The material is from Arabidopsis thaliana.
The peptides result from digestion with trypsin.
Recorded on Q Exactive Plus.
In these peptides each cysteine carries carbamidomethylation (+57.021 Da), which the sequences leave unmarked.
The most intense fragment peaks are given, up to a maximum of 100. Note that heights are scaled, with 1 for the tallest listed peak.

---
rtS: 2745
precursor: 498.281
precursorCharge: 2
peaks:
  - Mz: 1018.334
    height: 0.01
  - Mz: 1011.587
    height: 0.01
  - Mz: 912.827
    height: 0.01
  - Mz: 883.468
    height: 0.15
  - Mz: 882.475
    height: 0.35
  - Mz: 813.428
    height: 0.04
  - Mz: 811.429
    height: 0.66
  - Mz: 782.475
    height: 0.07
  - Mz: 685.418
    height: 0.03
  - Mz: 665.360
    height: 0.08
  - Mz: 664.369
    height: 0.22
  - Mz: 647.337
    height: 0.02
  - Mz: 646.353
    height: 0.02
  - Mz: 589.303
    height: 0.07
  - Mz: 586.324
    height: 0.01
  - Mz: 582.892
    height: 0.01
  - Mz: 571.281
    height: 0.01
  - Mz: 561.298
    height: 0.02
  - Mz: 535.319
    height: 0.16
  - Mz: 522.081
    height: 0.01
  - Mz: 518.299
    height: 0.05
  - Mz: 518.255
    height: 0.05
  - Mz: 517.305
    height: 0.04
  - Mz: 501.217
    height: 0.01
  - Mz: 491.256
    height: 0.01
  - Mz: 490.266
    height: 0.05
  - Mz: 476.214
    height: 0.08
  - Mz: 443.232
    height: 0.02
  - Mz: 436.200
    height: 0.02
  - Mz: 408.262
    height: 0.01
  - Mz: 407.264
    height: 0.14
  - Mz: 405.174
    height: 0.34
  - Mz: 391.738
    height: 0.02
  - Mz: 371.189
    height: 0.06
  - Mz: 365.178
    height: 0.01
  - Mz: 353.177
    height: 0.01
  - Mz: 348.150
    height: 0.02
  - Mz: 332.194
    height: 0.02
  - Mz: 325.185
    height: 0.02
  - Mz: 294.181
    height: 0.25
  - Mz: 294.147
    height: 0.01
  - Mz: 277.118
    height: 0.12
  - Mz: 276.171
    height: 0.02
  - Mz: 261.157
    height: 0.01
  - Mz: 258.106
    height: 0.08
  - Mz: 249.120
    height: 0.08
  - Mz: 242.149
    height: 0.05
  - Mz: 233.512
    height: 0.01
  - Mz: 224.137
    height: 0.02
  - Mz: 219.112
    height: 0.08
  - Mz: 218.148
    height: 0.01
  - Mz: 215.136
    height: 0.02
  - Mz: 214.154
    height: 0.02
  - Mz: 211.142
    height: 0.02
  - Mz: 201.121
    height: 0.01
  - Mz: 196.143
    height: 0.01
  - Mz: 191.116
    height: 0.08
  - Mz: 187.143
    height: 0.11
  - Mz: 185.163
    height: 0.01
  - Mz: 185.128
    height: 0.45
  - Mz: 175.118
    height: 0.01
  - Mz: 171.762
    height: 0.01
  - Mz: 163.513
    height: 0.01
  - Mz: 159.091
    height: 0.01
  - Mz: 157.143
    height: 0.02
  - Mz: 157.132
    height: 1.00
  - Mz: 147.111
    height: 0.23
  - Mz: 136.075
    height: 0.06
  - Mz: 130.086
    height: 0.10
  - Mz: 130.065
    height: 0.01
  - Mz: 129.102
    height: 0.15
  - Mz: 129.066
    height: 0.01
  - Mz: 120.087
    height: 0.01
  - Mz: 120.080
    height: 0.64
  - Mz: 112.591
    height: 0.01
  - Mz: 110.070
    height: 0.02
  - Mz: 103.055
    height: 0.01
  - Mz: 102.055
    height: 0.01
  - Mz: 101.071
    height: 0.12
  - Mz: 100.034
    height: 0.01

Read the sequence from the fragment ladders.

Precursor: m/z 498.281; charge: 2+; neutral mass: 994.547 Da.

y ions: C-terminus first, starting mass water plus a proton (19.018):
y1 147.111: +128.093 = K
y2 294.181: +147.070 = F
y3 407.264: +113.083 = L/I
y4 535.319: +128.055 = Q
y5 664.369: +129.050 = E
y6 811.429: +147.060 = F
y7 882.475: +71.046 = A
End of the y ladder to MH+: 113.08 = L/I

Stepping through the b ions from the N-terminus, beginning from a proton (1.007):
b2 185.128: +184.121 = a gap that fits A + L/I (order open)
b3 332.194: +147.066 = F
b5 589.303: +257.109 = a gap that fits A + W, or E + Q (order open)
Going from the last b ion to the whole peptide (MH+ minus water): 388.24 = an unassigned stretch

Spectrum assigned to LAFEQIFK (calc. 994.549 Da). Note that the steps do not separate L from I.

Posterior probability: 0.99
Peak identities: imm. Q 101.071; imm. E 102.055; imm. F 120.080; y1-H2O+ 129.102; y1-NH3+ 130.086; y1+ 147.111; a2+ 157.132; b2+ 185.128; AF-CO internal 191.116; QI-CO internal 214.154; AF internal 219.112; QI internal 242.149; FE-CO internal 249.120; EQ internal 258.106; IF internal 261.157; y2-H2O+ 276.171; FE internal 277.118; y2+ 294.181; b3+ 332.194; EQI internal 371.189; FEQ internal 405.174; y3+ 407.264; b4-H2O+ 443.232; AFEQ internal 476.214; y4-NH3+ 518.299; y4+ 535.319; a5+ 561.298; b5-H2O+ 571.281; b5+ 589.303; y5-H2O+ 646.353; y5-NH3+ 647.337; y5+ 664.369; y6+ 811.429; y7+ 882.475